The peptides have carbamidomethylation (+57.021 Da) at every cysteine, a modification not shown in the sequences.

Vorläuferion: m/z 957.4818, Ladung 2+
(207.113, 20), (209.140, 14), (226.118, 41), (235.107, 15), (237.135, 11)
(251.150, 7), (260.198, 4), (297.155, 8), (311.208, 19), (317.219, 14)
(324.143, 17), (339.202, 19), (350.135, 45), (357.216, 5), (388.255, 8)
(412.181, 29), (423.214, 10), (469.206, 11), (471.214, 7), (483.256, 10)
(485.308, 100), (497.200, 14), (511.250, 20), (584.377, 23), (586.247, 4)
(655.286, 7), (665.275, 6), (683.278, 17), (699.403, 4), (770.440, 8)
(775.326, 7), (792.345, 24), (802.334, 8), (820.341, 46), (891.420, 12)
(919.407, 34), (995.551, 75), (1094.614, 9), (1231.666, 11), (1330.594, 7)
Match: SFDFWHVPQADVPAGLK [high, 99%]
Molecular formula: C91H128N22O24; Calculated monoisotopic mass: 1912.9472 Da; Mass error: +1.0 ppm; Share of listed intensity explained: 93%; Cleavages seen: 13 of 16; Precursor neutral mass: 1912.949 Da; Residues whose order the peaks leave open: S1-F2, P8-Q9, L16-K17
Ion assignments:
| m/z | ion |
|---|---|
| 207.113 | a2 |
| 209.140 | internal HV-CO |
| 226.118 | internal PQ |
| 235.107 | b2 |
| 237.135 | internal HV |
| 260.198 | y2 |
| 297.155 | internal PQA |
| 317.219 | y3 |
| 324.143 | internal WH |
| 339.202 | internal PAGL |
| 350.135 | b3 |
| 388.255 | y4 |
| 412.181 | internal PQAD |
| 423.214 | internal WHV |
| 469.206 | a4 |
| 471.214 | internal FWH |
| 485.308 | y5 |
| 497.200 | b4 |
| 511.250 | internal PQADV |
| 584.377 | y6 |
| 655.286 | a5 |
| 665.275 | b5-H2O |
| 683.278 | b5 |
| 699.403 | y7 |
| 770.440 | y8 |
| 792.345 | a6 |
| 802.334 | b6-H2O |
| 820.341 | b6 |
| 891.420 | a7 |
| 919.407 | b7 |
| 995.551 | y10 |
| 1094.614 | y11 |
| 1231.666 | y12 |
| 1330.594 | b11 |

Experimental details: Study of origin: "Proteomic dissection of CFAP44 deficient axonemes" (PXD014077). Species: Leishmania mexicana MHOM/GT/2001/U1103. The study asks how loss of the axonemal protein CFAP44 changes the protein composition of the Leishmania mexicana flagellar axoneme. Flagellar skeletons were purified from CFAP44 knockout promastigotes and the parental Cas9 T7 line and compared by label-free quantitative proteomics. Sample conditions: strain: MHOM/GT/2001/U1103 Cas9 T7; material: flagellar skeletons (axonemes) of promastigotes; genotype: parental (Cas9 T7); extract: detergent- and salt-insoluble flagellar skeleton fraction. The peptides result from digestion with trypsin. The measurements used Q Exactive as the mass spectrometer and HCD for fragmentation.